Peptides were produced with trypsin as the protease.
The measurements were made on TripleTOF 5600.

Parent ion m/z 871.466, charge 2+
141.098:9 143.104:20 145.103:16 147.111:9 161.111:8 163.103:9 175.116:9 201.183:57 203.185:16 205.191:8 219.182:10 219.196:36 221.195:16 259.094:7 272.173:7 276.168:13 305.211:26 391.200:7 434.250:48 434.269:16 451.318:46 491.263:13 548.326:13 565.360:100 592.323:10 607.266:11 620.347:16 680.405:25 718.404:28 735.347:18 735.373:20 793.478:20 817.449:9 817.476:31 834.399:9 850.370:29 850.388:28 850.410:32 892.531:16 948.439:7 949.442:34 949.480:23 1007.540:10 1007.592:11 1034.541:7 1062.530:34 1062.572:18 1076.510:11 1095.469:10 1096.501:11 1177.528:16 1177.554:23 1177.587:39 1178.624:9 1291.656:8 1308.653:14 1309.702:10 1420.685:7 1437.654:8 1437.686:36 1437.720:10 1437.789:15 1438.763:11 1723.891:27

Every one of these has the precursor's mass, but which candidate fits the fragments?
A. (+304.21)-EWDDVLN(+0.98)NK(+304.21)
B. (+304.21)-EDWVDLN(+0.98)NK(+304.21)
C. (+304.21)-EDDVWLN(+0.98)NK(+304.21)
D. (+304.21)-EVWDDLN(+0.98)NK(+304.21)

A fits best.

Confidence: 0.99
Ion assignments:
cleaved tag 305.211
b(1) 434.250
y(1) 451.318
y(2)-NH3 548.326
y(2) 565.360
a(2) 592.323
b(3) 735.373
y(4) 793.478
b(4) 850.388
y(5) 892.531
b(5) 949.442
y(6) 1007.540
a(6) 1034.541
b(6) 1062.530
b(7) 1177.554
y(8)-NH3 1291.656
y(8) 1308.653